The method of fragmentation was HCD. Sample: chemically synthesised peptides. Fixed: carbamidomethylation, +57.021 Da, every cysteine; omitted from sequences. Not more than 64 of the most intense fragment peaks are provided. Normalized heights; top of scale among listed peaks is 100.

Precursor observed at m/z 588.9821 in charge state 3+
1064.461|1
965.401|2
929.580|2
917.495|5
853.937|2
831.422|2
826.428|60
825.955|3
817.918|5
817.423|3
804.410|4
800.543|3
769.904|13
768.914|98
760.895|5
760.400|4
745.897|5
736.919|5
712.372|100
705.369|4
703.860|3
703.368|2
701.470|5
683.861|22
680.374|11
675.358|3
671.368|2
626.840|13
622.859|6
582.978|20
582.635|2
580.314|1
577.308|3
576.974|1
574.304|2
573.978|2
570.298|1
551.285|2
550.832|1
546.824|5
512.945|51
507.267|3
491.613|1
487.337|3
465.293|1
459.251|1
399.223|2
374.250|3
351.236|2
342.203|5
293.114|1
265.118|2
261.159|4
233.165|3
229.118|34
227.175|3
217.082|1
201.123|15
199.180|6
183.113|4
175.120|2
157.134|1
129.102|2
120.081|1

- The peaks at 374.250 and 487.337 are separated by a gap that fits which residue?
  The peaks are 113.087 apart, matching leucine or isoleucine (L/I) with residue mass 113.084.

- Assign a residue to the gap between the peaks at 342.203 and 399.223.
  Gap of 57.020 observed, consistent with residue mass 57.021 for glycine (G).

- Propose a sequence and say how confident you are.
  LDLGNCYEVLTLAKR
Reliability: 99%

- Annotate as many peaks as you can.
  y1 175.120, a2 201.123, b2 229.118, int(YE-CO) 265.118, int(YE) 293.114, b3 342.203, y6++ 351.236, y3 374.250, b4 399.223, y8++ 465.293, y4 487.337, y13+++ 512.945, y9++ 546.824, y14+++ 551.285, p-H2O+++ 582.978, y10++ 626.840, y11++ 683.861, y6 701.470, y12-H2O++ 703.368, y12-NH3++ 703.860, y12++ 712.372, y13-NH3++ 760.400, y13-NH3++ isotope 760.895, y13++ 768.914, y14-H2O++ 817.423, y14-NH3++ 817.918, y14++ 826.428, y8 929.580, b8 965.401